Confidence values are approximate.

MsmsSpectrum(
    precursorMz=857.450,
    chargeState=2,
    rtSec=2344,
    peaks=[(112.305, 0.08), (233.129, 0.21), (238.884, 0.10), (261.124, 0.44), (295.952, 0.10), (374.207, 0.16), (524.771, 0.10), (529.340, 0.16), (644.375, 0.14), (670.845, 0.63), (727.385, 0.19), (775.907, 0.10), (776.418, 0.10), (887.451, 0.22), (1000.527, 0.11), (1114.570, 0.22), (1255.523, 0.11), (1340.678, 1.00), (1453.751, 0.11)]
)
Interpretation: YPLPENLQDDIIQR (confidence 90%)
PTMs: none | Calculated monoisotopic mass: 1712.8733 Da | Intensity explained: 86% | Cleavages seen: 8 of 13 | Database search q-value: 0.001 | Neutral mass: 1712.885 Da | Specificity: one end was not made by the enzyme | Order not fixed by the main ion series: P4-E5, Q8-D9, I11-R14
Assignments:
233.129 a2
261.124 b2
374.207 b3
529.340 y4
644.375 y5
670.845 y11 2+
727.385 y12 2+
775.907 y13 2+
887.451 y7
1000.527 y8
1114.570 y9
1340.678 y11
1453.751 y12

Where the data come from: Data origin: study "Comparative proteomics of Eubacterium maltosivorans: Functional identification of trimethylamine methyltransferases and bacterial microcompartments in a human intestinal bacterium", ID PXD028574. The sample analysed here came from Eubacterium maltosivorans. Sample conditions: material: cells; medium: basal medium with 2.5 g/L peptone and 2.5 g/L yeast extract; time: late exponential phase. The peptides result from digestion with trypsin. The fragmentation method was HCD, and the measurements were made on Orbitrap Exploris 480.